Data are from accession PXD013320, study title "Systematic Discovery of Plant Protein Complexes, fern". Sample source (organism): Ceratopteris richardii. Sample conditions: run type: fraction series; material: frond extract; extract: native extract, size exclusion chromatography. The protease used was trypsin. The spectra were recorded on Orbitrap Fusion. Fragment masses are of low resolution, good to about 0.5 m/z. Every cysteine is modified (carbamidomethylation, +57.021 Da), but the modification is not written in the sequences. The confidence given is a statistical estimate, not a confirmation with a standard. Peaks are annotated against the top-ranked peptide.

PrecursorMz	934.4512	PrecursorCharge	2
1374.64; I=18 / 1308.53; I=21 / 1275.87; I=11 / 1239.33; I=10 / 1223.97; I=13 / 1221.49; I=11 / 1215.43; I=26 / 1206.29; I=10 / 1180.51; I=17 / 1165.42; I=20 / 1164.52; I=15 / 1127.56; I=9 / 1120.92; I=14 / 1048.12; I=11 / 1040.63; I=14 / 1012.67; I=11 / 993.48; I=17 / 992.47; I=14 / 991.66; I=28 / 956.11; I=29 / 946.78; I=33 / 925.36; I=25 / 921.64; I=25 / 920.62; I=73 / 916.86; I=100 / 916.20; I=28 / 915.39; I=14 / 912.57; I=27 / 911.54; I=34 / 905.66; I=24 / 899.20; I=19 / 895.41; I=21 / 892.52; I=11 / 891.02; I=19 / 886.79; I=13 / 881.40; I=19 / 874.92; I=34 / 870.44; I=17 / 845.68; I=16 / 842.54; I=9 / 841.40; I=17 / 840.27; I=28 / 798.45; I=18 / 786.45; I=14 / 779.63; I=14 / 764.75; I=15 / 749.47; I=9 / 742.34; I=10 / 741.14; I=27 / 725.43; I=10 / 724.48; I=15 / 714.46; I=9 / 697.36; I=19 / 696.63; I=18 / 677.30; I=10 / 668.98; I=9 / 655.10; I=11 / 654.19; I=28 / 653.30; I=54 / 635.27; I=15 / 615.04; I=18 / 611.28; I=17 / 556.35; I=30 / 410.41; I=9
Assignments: 556.35 y5, 653.30 y6, 724.48 y7, 920.62 y9, 991.66 y10, 1221.49 y12, 611.28 y12²⁺, 1308.53 y13, 1215.43 b12, 925.36 precursor-H2O²⁺, 654.19 y6 iso1, 921.64 y9 iso1, 992.47 y10 iso1
Sequence: EGEEDSTEAPVAPPSKPK, probability 0.99
Formula: C79H126N20O32
Mass error: +1.7 ppm
Matched intensity: 28%
Cleavages seen: 7 of 17
Protein match: Ribosomal protein (KP509_36G042400, A0A8T2QBD8)
Residues: 85-102
Observed mass: 1866.888 Da
Order not shown by the fragments: E1-D5, T7-E8, P10-V11, P14-K18